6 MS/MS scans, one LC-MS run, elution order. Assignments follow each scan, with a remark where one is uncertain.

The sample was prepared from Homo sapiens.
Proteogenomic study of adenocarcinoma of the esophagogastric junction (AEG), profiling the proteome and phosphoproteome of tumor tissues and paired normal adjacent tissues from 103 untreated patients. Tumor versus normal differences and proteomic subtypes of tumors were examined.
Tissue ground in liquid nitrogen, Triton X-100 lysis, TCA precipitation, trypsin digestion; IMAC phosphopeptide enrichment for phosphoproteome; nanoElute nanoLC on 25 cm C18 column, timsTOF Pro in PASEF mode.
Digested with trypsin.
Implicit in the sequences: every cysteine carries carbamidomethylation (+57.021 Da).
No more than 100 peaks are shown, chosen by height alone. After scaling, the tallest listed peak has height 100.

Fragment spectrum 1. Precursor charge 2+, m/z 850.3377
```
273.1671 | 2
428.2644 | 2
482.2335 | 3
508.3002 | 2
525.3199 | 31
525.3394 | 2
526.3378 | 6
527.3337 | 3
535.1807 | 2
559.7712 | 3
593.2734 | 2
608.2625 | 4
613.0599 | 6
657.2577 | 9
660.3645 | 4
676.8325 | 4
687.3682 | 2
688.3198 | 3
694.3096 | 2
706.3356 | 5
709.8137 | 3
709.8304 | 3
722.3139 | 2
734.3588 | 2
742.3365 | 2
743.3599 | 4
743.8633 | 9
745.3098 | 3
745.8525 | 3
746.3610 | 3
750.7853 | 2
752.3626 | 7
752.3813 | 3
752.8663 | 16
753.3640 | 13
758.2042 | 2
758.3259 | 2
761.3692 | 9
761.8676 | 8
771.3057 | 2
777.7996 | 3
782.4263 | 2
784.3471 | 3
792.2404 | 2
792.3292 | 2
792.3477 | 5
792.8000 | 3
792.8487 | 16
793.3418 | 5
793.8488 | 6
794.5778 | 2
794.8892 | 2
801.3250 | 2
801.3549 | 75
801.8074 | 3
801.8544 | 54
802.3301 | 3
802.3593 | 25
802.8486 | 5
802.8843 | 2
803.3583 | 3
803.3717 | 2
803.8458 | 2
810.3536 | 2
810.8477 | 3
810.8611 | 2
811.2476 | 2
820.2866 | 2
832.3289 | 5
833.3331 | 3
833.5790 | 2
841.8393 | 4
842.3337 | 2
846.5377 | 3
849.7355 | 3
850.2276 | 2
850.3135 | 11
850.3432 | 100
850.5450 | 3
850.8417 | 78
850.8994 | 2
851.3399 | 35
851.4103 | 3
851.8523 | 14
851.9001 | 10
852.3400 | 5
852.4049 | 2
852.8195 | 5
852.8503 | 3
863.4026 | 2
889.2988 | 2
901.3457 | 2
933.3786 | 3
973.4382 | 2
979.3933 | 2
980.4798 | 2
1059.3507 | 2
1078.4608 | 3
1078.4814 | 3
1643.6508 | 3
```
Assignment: LSGEHS(ph)ESST(ph)PRPR
Match confidence: fair
Competing matches: LSGEHS(ph)ES(ph)STPRPR, speculative
Protein's organism: Homo sapiens
Annotated peaks, taking the likeliest candidate: 428.2644 -> y3 | 508.3002 -> y4-NH3 | 525.3199 -> y4 | 593.2734 -> b6-H3PO4 | 608.2625 -> y10-H3PO4++ | 657.2577 -> y10++ | 688.3198 -> y5-H2O | 706.3356 -> y5 | 722.3139 -> b7-H3PO4 | 782.4263 -> y7-H3PO4 | 801.3549 -> prec-H3PO4++ | 801.8544 -> prec-H3PO4++ 13C | 802.3593 -> prec-H3PO4++ 13C2 | 820.2866 -> b7 | 841.8393 -> prec-NH3++ | 842.3337 -> prec-NH3++ 13C | 850.3432 -> prec++ | 850.8417 -> prec++ 13C | 851.3399 -> prec++ 13C2 | 889.2988 -> b8-H2O | 1078.4608 -> y9-H3PO4

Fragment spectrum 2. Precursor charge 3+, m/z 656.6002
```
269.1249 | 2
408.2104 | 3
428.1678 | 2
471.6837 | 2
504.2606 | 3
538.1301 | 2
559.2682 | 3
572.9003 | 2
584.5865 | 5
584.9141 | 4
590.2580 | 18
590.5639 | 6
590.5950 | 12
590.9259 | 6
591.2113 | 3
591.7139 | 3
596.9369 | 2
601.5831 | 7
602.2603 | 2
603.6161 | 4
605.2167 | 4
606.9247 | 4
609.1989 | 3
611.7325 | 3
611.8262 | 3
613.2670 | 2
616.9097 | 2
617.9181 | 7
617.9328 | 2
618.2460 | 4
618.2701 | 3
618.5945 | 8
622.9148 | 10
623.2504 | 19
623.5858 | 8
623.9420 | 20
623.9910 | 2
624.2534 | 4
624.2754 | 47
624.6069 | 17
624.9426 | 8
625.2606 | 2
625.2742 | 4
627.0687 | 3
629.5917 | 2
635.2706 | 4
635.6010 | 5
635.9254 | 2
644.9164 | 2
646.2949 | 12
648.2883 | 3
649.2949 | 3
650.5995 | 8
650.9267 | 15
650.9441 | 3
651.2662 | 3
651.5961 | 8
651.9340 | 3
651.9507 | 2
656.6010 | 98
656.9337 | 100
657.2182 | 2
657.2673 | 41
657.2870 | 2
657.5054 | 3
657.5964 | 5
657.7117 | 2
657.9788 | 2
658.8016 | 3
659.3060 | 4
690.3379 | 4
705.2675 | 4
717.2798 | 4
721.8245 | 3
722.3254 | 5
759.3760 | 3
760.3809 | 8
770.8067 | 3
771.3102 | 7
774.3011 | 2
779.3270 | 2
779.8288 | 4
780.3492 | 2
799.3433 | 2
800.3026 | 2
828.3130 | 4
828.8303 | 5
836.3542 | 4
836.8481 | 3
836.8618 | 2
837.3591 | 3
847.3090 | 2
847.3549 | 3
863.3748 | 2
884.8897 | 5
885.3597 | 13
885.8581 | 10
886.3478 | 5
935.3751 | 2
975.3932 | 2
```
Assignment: TPNDGS(ph)YEQHISHM(ox)QK
Match confidence: firm
Competing matches: n/a
Formula: C78H119N24O32PS
Calculated monoisotopic mass: 1966.7881 Da
Protein's organism: Homo sapiens
Order not shown by the fragments: G5-S6, Y7-H10, H13-M14, Q15-K16
Annotated peaks: 428.1678 -> b4 | 559.2682 -> y4 | 590.5639 -> y14+++ | 605.2167 -> b10++ | 622.9148 -> y15+++ | 623.2504 -> y15+++ 13C | 623.5858 -> y15+++ 13C2 | 623.9420 -> prec-H3PO4+++ | 635.2706 -> prec-CH4SO+++ | 635.6010 -> prec-CH4SO+++ 13C | 646.2949 -> y5 | 650.5995 -> prec-H2O+++ | 650.9267 -> prec-NH3+++ | 651.2662 -> prec-NH3+++ 13C | 656.6010 -> prec+++ | 656.9337 -> prec+++ 13C | 657.2673 -> prec+++ 13C2 | 657.5964 -> prec+++ 13C3 | 658.8016 -> y10++ | 659.3060 -> y10++ 13C | 705.2675 -> b12++ | 717.2798 -> b7-H3PO4 | 721.8245 -> y12-H3PO4++ | 722.3254 -> y12-H3PO4++ 13C | 759.3760 -> y6 | 770.8067 -> y12++ | 779.3270 -> y13-H3PO4++ | 779.8288 -> y13-H3PO4++ 13C | 828.3130 -> y13++ | 836.3542 -> y14-H3PO4++ | 836.8618 -> y14-H3PO4++ 13C | 837.3591 -> y14-H3PO4++ 13C2 | 847.3090 -> b14++ | 884.8897 -> y15-H3PO4++ | 885.3597 -> y14++ | 885.8581 -> y14++ 13C

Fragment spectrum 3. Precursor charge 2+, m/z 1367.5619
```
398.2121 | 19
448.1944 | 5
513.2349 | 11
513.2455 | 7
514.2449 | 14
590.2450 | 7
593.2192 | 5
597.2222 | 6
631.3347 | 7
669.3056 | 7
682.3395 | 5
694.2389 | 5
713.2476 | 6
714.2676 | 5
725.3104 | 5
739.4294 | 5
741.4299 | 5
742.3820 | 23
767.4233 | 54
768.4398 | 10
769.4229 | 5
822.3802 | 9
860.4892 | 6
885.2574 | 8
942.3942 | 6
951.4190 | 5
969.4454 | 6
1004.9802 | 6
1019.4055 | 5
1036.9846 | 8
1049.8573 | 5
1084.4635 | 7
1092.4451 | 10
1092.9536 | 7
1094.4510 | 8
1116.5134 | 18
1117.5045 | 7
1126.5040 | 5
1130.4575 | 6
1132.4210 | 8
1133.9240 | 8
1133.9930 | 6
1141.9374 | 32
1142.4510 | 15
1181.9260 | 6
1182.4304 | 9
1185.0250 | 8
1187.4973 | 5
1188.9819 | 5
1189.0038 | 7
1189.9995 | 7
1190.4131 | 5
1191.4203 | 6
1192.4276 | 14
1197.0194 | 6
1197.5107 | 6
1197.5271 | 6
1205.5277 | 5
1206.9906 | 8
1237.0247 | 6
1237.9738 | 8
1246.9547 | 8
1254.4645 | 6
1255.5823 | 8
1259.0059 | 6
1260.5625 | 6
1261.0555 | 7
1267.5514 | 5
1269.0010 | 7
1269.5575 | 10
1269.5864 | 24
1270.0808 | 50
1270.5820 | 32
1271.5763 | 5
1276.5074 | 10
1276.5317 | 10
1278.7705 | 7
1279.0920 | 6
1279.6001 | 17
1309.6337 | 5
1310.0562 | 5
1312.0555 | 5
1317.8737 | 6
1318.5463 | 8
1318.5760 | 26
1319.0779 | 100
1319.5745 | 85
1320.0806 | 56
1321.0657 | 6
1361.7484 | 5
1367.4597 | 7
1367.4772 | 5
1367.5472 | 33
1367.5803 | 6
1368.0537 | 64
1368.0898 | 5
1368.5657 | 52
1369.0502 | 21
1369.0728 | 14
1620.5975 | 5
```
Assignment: LLKPGEEPS(ph)EYT(ph)DEEDTKDHNK
Match confidence: tentative
Competing matches: LLKPGEEPS(ph)EY(ph)TDEEDTKDHNK, speculative; LLKPGEEPSEY(ph)T(ph)DEEDTKDHNK, speculative
Protein's organism: Homo sapiens
Annotated peaks, taking the likeliest candidate: 398.2121 -> y3 | 513.2455 -> y4 | 739.4294 -> a7 | 742.3820 -> y6 | 767.4233 -> b7 | 969.4454 -> y8-NH3 | 1181.9260 -> y19-NH3++ | 1182.4304 -> y19-NH3++ 13C | 1190.4131 -> y19++ | 1254.4645 -> y20++ | 1318.5760 -> prec-H3PO4++ | 1367.5472 -> prec++ | 1368.0537 -> prec++ 13C | 1368.5657 -> prec++ 13C2 | 1369.0728 -> prec++ 13C3

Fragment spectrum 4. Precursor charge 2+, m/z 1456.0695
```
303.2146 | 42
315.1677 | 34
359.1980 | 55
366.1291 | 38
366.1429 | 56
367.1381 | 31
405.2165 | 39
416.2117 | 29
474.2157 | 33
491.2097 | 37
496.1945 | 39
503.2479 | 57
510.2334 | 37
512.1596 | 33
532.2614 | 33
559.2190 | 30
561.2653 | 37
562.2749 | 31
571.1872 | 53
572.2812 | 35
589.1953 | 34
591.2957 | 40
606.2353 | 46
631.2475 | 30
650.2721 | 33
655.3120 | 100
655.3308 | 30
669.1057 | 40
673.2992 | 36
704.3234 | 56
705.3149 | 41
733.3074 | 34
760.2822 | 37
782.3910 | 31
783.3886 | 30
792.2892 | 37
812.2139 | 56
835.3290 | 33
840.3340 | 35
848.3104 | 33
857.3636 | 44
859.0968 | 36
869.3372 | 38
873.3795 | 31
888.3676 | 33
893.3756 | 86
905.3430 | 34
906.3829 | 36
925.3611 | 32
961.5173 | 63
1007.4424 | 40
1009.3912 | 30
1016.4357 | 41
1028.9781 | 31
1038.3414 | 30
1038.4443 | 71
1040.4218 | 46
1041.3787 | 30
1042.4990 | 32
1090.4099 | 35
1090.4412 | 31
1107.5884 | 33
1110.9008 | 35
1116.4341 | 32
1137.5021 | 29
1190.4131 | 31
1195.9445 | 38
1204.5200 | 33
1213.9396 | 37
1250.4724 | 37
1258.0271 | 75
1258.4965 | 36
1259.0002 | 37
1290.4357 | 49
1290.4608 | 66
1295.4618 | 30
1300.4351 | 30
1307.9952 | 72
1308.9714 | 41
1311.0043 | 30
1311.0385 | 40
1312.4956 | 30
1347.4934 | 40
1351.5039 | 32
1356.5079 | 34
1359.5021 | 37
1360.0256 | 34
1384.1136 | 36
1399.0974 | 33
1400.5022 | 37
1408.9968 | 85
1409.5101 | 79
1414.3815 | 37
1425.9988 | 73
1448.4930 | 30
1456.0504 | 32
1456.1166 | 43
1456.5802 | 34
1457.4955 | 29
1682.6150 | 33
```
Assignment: SISQSSTDSYSSAASYTDS(ph)SDDETSPR
Match confidence: tentative
Competing matches: SISQSSTDSYSSAASYTDSS(ph)DDETSPR, speculative; SISQSSTDSYSSAASYT(ph)DSSDDETSPR, speculative
Annotated peaks, taking the likeliest candidate: 359.1980 -> y3 | 416.2117 -> b4 | 503.2479 -> b5 | 704.3234 -> y6 | 888.3676 -> y8-H2O | 893.3756 -> b9 | 906.3829 -> y8 | 1038.4443 -> b10-H2O | 1090.4412 -> y10-H3PO4 | 1110.9008 -> y20++ | 1195.9445 -> y22-H2O++ | 1312.4956 -> y24++ | 1347.4934 -> y25-NH3++

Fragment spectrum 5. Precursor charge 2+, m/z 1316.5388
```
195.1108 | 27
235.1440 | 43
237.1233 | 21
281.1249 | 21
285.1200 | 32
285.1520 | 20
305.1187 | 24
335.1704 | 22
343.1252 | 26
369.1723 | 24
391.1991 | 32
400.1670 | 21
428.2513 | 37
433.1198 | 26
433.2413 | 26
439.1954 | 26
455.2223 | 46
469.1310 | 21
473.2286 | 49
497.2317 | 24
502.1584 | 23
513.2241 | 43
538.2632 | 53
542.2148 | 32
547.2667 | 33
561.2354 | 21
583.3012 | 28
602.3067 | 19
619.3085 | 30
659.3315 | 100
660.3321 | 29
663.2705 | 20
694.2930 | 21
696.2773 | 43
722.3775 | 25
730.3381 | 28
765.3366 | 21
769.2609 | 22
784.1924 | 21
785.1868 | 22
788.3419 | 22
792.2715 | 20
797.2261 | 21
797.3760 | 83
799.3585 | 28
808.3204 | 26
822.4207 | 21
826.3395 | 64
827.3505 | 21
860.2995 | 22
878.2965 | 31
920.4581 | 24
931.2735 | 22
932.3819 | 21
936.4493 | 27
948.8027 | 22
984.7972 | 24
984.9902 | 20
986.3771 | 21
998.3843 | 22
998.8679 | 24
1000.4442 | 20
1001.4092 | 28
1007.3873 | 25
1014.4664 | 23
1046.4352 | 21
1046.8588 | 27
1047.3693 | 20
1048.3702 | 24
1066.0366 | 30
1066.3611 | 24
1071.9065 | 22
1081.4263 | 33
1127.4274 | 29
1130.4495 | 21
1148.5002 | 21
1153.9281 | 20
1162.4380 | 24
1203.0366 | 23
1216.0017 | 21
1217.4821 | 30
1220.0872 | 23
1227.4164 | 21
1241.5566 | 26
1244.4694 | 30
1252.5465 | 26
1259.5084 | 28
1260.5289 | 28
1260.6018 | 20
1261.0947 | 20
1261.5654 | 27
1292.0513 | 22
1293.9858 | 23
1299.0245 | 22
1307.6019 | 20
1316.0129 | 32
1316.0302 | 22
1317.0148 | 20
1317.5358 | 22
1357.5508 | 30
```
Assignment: GLNTSQESDDDILDESSS(ph)PEGTQK
Match confidence: fair
Competing matches: GLNTSQESDDDILDES(ph)SSPEGTQK, speculative; GLNTSQESDDDILDESS(ph)SPEGTQK, speculative
Protein's organism: Homo sapiens
Annotated peaks, taking the likeliest candidate: 285.1520 -> b3 | 369.1723 -> b4-NH3 | 433.1198 -> internal-SDDD | 433.2413 -> y4 | 455.2223 -> b5-H2O | 473.2286 -> b5 | 659.3315 -> y6 | 660.3321 -> y6 13C | 730.3381 -> b7 | 799.3585 -> b8-H2O | 808.3204 -> y7-H2O | 826.3395 -> y7 | 827.3505 -> y7 13C | 932.3819 -> b9 | 1007.3873 -> y18-H2O++ | 1071.9065 -> y19-NH3++ | 1162.4380 -> b11 | 1227.4164 -> y11-NH3 | 1244.4694 -> y11 | 1357.5508 -> y12

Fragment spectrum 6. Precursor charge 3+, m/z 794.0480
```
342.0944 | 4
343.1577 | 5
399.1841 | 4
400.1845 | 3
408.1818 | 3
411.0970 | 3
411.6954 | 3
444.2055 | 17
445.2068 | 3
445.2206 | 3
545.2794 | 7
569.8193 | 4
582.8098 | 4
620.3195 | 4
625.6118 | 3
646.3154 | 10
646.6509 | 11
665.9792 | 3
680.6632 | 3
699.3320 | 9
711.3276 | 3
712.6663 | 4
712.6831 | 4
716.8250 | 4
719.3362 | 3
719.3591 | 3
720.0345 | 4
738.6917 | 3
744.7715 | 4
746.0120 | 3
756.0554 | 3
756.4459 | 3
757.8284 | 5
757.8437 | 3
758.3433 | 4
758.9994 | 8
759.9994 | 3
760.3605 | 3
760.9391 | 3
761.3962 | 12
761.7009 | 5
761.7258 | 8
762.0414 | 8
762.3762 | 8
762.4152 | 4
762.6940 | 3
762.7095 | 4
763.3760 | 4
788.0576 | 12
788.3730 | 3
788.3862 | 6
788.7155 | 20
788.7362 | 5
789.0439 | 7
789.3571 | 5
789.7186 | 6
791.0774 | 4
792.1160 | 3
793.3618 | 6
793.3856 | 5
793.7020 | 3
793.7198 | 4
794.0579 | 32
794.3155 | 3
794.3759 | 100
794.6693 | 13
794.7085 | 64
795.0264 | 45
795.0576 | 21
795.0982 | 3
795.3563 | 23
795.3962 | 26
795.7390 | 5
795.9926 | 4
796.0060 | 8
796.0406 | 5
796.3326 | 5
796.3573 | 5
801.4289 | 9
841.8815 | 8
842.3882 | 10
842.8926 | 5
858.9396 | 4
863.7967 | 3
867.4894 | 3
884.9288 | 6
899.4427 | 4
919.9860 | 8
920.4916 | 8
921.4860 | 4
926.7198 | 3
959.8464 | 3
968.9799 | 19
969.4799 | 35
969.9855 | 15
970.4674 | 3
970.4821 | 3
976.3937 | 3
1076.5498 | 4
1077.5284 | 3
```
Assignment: LDNTPAS(ph)PPRSPAEPNDIPIAK
Match confidence: good
Competing matches: n/a
Formula: C100H163N28O37P
Calculated monoisotopic mass: 2379.1472 Da
Protein's organism: Homo sapiens
Order not shown by the fragments: L1-N3, P5-A6, P8-S11, P12-E14, P15-K22
Annotated peaks: 343.1577 -> b3 | 444.2055 -> b4 | 445.2068 -> b4 13C | 582.8098 -> y11++ | 761.3962 -> prec-H3PO4+++ | 761.7258 -> prec-H3PO4+++ 13C | 788.0576 -> prec-H2O+++ | 788.3730 -> prec-NH3+++ | 788.3862 -> prec-H2O+++ 13C | 801.4289 -> y15++ | 867.4894 -> y8 | 884.9288 -> y16++ | 919.9860 -> y18-H3PO4++ | 920.4916 -> y18-H3PO4++ 13C | 968.9799 -> y18++ | 969.4799 -> y18++ 13C | 969.9855 -> y18++ 13C2 | 970.4821 -> y18++ 13C3